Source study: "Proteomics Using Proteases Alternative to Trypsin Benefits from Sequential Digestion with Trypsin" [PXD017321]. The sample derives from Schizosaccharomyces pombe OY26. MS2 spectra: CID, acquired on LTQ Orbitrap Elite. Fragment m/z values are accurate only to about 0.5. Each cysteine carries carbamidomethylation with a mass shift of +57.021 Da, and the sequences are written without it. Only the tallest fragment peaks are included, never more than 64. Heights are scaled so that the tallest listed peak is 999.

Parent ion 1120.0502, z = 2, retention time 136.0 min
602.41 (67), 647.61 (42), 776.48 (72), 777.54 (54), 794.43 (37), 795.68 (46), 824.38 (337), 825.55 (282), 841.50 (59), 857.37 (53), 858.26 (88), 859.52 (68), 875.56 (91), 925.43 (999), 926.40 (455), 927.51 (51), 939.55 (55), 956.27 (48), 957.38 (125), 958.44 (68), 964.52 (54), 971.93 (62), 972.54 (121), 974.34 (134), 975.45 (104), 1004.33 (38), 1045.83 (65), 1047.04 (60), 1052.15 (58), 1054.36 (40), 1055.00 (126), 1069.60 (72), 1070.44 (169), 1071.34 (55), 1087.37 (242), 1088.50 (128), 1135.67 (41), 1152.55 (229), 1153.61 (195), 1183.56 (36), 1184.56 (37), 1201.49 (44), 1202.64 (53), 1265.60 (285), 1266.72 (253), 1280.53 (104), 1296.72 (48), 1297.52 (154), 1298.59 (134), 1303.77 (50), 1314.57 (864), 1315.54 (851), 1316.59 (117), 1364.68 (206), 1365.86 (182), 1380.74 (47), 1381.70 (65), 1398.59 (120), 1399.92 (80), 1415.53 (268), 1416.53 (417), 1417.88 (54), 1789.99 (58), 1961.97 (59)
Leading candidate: DNENESWVLNITPYLTAFI
Est. probability: 0.90
PTMs: none; Error: +0.6 ppm; Matched intensity: 71%; Bonds covered: 6 of 18; Neutral mass: 2238.086 Da; Stretches of unproven order: D1-W7, P13-I19
Interpreted peaks:
824.38 → y7+
857.37 → b7-H2O+
858.26 → b7-NH3+
925.43 → y8+
926.40 → y8+ isotope
956.27 → b8-H2O+
957.38 → b8-NH3+
958.44 → b8-NH3+ isotope
974.34 → b8+
975.45 → b8+ isotope
1070.44 → b9-NH3+
1071.34 → b9-NH3+ isotope
1087.37 → b9+
1088.50 → b9+ isotope
1135.67 → y10-NH3+
1152.55 → y10+
1153.61 → y10+ isotope
1183.56 → b10-H2O+
1184.56 → b10-NH3+
1201.49 → b10+
1265.60 → y11+
1266.72 → y11+ isotope
1297.52 → b11-NH3+
1298.59 → b11-NH3+ isotope
1314.57 → b11+
1315.54 → b11+ isotope
1364.68 → y12+
1365.86 → y12+ isotope
1398.59 → b12-NH3+
1415.53 → b12+